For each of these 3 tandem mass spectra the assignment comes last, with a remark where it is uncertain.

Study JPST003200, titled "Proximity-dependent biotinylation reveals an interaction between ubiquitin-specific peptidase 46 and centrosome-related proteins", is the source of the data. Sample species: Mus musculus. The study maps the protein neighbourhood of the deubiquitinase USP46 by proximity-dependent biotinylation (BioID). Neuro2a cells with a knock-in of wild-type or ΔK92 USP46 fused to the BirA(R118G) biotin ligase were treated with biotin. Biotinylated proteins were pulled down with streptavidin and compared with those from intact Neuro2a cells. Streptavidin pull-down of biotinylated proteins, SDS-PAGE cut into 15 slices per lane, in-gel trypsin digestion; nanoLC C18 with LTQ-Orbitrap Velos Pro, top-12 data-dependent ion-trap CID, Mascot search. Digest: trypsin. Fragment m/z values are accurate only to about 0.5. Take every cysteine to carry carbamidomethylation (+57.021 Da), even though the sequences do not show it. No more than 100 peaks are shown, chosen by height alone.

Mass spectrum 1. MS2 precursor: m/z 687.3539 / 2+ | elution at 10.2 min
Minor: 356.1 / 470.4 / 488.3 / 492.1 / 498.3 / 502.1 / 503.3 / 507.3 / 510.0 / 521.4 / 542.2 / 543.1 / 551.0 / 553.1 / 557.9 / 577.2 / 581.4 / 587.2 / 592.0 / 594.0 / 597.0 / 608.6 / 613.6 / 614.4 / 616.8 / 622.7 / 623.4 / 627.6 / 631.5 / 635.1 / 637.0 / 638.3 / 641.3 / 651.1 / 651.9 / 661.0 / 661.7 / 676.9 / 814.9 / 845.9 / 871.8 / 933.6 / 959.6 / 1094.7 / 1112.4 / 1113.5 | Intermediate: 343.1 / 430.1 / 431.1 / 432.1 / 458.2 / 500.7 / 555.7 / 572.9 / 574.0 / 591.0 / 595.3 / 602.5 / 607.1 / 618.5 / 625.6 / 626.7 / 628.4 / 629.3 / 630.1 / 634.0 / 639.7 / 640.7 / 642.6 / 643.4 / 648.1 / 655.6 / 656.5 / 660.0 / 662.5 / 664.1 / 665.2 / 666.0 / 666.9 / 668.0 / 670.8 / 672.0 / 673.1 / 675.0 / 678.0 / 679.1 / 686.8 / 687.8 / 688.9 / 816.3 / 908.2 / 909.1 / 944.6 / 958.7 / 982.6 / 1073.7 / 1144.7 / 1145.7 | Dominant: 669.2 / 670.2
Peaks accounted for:
430.1  b4
488.3  y4
572.9  y10^2
602.5  y5
637.0  y11^2
641.3  b6-18
944.6  y8
1073.7  y9
1112.4  b10
1144.7  y10
1145.7  y10 isotope
Interpretation: TQAEDNLNLLSR - highly likely, 90%
Explained intensity: 11%
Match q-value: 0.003

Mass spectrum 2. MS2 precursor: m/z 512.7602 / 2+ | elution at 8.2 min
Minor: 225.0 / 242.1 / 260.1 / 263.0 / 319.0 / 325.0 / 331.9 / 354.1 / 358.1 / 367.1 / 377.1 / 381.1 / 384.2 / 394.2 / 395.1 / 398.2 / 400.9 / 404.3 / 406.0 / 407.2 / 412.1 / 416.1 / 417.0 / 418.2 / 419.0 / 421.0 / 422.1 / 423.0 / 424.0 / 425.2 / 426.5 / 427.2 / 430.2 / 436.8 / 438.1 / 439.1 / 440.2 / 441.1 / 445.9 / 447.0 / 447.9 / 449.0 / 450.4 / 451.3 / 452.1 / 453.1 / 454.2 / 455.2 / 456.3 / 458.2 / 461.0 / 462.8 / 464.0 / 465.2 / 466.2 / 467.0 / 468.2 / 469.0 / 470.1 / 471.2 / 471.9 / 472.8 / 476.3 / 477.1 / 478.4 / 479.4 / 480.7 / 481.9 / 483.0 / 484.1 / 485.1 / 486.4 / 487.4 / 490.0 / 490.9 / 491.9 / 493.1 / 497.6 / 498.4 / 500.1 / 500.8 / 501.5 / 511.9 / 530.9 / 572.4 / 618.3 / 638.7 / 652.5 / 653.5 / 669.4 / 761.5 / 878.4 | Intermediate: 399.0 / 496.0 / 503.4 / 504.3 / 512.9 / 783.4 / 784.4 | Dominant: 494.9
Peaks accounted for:
225.0  b2-17
242.1  b2
407.2  y3
456.3  y7^2
503.4  b4
504.3  b4 isotope
669.4  y5
783.4  y6
784.4  y6 isotope
878.4  b7
Interpretation: LQNM(ox)DFLK - almost certain, 99%
Explained intensity: 23%
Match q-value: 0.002

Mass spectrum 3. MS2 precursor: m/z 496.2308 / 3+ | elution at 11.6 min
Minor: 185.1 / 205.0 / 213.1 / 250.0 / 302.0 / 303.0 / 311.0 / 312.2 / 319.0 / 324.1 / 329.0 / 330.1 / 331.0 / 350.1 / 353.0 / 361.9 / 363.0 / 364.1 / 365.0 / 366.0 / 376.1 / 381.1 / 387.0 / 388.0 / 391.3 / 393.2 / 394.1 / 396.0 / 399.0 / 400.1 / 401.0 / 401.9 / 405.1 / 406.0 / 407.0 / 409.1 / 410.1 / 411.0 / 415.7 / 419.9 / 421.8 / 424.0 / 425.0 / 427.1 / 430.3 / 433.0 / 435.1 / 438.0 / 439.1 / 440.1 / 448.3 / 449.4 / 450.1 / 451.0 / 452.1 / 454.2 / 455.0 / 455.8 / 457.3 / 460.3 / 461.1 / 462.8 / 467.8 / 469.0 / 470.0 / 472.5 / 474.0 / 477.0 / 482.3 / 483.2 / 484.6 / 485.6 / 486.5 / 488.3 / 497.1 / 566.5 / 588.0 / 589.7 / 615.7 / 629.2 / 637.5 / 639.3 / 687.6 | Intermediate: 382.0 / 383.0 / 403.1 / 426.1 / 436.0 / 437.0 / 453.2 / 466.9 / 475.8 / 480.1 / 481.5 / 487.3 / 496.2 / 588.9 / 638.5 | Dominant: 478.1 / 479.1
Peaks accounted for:
213.1  b2-18
302.0  b3
430.3  b4
479.1  y8^2
Interpretation: ETAQTDSPQPQER - more likely than not, 75%